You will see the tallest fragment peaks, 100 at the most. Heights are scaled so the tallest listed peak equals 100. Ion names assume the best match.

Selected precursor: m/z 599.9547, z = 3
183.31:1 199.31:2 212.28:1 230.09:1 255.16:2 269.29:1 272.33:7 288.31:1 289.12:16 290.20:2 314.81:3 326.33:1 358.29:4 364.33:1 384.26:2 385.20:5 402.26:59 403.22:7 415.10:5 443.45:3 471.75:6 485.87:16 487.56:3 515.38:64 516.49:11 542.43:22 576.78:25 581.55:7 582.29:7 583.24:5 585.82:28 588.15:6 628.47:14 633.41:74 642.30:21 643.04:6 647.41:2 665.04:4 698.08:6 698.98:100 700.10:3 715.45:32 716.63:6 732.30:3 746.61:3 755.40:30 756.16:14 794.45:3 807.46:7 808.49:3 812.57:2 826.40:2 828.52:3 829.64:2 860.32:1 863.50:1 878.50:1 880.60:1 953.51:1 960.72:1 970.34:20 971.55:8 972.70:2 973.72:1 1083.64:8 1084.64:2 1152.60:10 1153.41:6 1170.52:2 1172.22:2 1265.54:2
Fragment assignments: y2 at 289.12; y3 at 402.26; y4 at 515.38; y5 at 628.47; y5++ at 314.81; y6 at 715.45; y6++ at 358.29; y7 at 828.52; y9++ at 582.29; y13++ at 826.40; b7 at 970.34; b7++ at 485.87; b8++ at 542.43; b9++ at 585.82; b10++ at 642.30; b11++ at 698.98; b12++ at 755.40; y3-H2O at 384.26; y3-NH3 at 385.20; b9-H2O++ at 576.78; b10-H2O++ at 633.41; y3 isotope at 403.22; y4 isotope at 516.49; y6 isotope at 716.63
Peptide call: M[Oxidation]PC[Carbamidomethyl]TED[Carbamidomethyl]YLSLILNR (0.60); or M[Oxidation]PC[Carbamidomethyl]TE[Carbamidomethyl]DYLSLILNR (0.15); or [Carbamidomethyl]-M[Oxidation]PC[Carbamidomethyl]TEDYLSLILNR (0.10)
The doubt is over which residue is modified.
Source protein: Albumin (ALB, P02769)

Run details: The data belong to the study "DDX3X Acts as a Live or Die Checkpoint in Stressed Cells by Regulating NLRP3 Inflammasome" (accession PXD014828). The sample material stems from Mus musculus. Sample conditions: material: bone marrow-derived macrophages; extract: antibody immunoprecipitate, in-gel trypsin/LysC digest. Protease for the digest: trypsin. Data were collected on Q Exactive. Expect fragment mass errors of up to 0.5 m/z.